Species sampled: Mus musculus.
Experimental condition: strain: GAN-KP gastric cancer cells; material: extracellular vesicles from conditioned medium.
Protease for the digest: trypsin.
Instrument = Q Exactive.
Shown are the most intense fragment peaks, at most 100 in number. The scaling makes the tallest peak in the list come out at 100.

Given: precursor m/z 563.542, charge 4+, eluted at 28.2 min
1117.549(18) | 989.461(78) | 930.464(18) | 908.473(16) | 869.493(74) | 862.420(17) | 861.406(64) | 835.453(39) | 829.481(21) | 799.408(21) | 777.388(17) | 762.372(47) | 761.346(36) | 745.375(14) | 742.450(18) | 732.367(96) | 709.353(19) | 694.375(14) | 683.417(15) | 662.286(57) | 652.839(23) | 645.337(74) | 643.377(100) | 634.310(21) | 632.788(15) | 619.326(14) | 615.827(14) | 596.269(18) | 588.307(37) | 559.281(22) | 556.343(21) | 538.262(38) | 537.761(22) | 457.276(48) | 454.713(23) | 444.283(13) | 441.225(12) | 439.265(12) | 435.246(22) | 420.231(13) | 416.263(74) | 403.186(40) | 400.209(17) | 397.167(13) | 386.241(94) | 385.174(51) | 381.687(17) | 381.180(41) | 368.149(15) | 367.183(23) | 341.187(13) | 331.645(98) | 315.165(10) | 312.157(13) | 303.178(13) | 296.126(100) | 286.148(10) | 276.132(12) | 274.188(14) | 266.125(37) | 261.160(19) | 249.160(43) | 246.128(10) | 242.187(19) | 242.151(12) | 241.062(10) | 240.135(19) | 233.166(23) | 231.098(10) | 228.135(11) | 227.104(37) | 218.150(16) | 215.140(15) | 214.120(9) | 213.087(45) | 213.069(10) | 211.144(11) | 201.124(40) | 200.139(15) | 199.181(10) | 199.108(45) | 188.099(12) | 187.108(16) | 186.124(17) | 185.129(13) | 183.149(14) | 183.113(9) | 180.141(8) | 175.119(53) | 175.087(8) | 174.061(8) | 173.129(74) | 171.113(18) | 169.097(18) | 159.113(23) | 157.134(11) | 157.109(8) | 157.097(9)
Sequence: HQHMGAVFLLKQESGGDLQR, probability 0.99
Modified residues: none
Molecular formula: C97H155N31O29S
Calculated mass: 2250.1328 Da
Cleavages seen: 16 of 19
Source protein: Integrin alpha-3 (Itga3, Q62470)
Neutral mass: 2250.139 Da
Order not shown by the fragments: H1-Q2, M4-G5, G16-D17
Matched peaks: y1-18 157.109, y1 175.119, internal GAV 228.135, b2 266.125, y2-17 286.148, b5(2+) 296.126, y2 303.178, b6(2+) 331.645, b7(2+) 381.180, b3-18 385.174, internal QHM 397.167, b3 403.186, y3 416.263, b8(2+) 454.713, y10(2+) 559.281, y5 588.307, y11(2+) 615.827, y6 645.337, b6 662.286, y7 732.367, b7 761.346, y8 861.406, y9 989.461, y10 1117.549